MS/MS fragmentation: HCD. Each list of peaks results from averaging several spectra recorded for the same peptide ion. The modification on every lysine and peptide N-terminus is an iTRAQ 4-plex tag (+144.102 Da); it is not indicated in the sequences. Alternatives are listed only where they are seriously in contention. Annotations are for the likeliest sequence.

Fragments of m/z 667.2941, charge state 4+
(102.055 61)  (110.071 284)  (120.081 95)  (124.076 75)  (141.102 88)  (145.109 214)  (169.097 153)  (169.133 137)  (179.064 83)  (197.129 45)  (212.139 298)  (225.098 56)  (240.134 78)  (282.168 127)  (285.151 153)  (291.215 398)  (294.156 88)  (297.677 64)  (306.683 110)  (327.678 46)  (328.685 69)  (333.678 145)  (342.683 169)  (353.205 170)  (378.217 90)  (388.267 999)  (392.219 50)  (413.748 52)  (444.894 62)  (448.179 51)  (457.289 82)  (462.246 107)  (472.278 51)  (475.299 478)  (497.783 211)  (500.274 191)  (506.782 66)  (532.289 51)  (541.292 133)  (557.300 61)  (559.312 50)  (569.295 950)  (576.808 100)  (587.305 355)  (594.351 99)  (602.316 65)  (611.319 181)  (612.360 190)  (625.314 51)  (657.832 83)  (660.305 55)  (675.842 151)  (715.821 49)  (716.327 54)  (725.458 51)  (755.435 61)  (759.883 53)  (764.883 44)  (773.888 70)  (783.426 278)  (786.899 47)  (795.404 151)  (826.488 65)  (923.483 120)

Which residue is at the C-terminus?
It is lysine (K).

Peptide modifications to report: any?
Yes. Present: phosphorylation on S8, phosphorylation on S11 and phosphorylation on S13.

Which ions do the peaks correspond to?
291.215 is y1 +K, 388.267 is y2 +P, 475.299 is y3 +S, 612.360 is y4 +H, 306.683 is y4^2, 826.488 is y6 +TL, 413.748 is y6^2, 506.782 is y8^2 +GE, 282.168 is b1 +H, 353.205 is b2 +A, 500.274 is b3 +F, 587.305 is b4 +S, 294.156 is b4^2, 342.683 is b5^2 +P, 783.426 is b6 +V, 392.219 is b6^2, 457.289 is y3-18, 594.351 is y4-18, 297.677 is y4-18^2, 541.292 is y9-98^2, 576.808 is y10-98^2, 660.305 is y11-98^2, 569.295 is b4-18, 285.151 is b4-18^2, 333.678 is b5-18^2, 923.483 is b8-98, 462.246 is b8-98^2, 472.278 is a3, 559.312 is a4, 755.435 is a6, 169.133 is internal-PV-28, 197.129 is internal-PV, 225.098 is internal-HS, 102.055 is Imm-E, 110.071 is Imm-H, 120.081 is Imm-F, 145.109 is intact tag

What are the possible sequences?
- HAFSPVAS[Phospho]VES[Phospho]AS[Phospho]GETLHSPK, probability 98%

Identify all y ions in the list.
y1, y2, y3, y4, y6 and y8.